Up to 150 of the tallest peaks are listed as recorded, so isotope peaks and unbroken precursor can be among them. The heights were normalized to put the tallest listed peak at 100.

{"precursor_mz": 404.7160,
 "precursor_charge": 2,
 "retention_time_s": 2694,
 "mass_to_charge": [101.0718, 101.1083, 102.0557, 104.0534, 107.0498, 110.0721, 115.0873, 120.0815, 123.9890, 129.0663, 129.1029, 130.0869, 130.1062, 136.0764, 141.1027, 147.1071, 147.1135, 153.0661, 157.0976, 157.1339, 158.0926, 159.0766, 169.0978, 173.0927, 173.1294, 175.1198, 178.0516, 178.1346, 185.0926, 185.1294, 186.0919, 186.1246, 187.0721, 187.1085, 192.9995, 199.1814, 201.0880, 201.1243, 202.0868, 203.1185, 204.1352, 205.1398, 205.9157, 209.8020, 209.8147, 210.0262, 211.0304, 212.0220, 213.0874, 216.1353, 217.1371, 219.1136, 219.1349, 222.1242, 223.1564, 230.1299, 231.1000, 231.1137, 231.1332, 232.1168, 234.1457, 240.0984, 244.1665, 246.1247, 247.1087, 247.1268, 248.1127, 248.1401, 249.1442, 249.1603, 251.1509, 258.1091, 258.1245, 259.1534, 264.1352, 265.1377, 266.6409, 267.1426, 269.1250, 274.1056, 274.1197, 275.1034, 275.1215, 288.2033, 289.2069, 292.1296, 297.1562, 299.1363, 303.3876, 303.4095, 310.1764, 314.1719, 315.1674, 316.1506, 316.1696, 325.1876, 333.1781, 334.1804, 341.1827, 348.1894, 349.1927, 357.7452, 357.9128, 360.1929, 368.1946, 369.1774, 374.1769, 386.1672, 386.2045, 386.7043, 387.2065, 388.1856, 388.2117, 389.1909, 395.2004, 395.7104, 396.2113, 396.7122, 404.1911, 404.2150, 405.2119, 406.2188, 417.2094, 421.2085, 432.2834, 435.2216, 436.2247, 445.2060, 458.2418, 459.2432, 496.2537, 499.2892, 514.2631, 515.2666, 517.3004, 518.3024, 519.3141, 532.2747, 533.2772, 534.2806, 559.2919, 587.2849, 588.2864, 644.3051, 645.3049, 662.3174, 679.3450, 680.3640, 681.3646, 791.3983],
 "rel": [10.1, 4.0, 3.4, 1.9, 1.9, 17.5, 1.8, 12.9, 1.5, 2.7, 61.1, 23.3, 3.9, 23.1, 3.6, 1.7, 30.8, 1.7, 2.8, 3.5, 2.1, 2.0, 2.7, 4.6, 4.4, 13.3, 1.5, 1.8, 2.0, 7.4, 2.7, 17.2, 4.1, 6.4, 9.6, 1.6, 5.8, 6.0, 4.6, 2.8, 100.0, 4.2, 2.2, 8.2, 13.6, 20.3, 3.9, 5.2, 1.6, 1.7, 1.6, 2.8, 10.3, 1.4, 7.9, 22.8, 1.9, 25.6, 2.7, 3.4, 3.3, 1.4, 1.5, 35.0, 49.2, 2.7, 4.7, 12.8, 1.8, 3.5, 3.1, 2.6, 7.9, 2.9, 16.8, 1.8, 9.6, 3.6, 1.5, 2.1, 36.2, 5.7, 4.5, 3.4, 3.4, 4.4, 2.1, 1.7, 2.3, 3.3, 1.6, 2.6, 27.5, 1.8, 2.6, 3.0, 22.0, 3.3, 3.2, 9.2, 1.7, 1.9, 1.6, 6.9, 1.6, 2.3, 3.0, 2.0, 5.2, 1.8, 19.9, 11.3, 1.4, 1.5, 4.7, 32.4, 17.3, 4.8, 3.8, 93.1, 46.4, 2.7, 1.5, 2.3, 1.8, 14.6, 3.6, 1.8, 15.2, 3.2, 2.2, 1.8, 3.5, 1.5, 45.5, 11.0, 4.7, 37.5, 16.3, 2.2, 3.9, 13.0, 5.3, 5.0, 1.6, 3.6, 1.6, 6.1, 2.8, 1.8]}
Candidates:
1) QYIAEGK, 0.95
PTMs: none | Chemical formula: C36H57N9O12 | Matched intensity: 49% | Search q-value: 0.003
Ions assigned:
101.0718,a1
101.1083,immonium K
102.0557,immonium E
129.1029,y1-H2O
130.0869,y1-NH3
130.1062,y1-H2O isotope
136.0764,immonium Y
147.1135,y1
157.1339,int(IA-CO)
159.0766,int(EG-CO)
173.0927,int(AE-CO)
185.1294,int(IA)
186.1246,y2-H2O
187.0721,int(EG)
187.1085,y2-NH3
201.0880,int(AE)
204.1352,y2
205.1398,y2 isotope
240.0984,int(AEG-H2O)
258.1091,int(AEG)
259.1534,y5++
264.1352,a2
265.1377,a2 isotope
274.1197,b2-H2O
275.1034,b2-NH3
275.1215,b2-H2O isotope
292.1296,b2
314.1719,int(IAE)
315.1674,y3-H2O
316.1506,y3-NH3
316.1696,y3-H2O isotope
333.1781,y3
334.1804,y3 isotope
386.2045,y4-H2O
387.2065,b3-H2O
388.1856,b3-NH3
388.2117,b3-H2O isotope
389.1909,b3-NH3 isotope
395.7104,precursor-H2O++
396.2113,precursor-H2O++ isotope
396.7122,precursor-H2O++ 2nd isotope
458.2418,b4-H2O
459.2432,b4-H2O isotope
499.2892,y5-H2O
517.3004,y5
518.3024,y5 isotope
587.2849,b5-H2O
588.2864,b5-H2O isotope
644.3051,b6-H2O
645.3049,b6-H2O isotope
662.3174,b6
680.3640,y6
681.3646,y6 isotope

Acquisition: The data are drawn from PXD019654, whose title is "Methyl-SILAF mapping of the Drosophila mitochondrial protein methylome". Sample from Drosophila melanogaster. Cleavage enzyme: trypsin. Acquired with HCD fragmentation.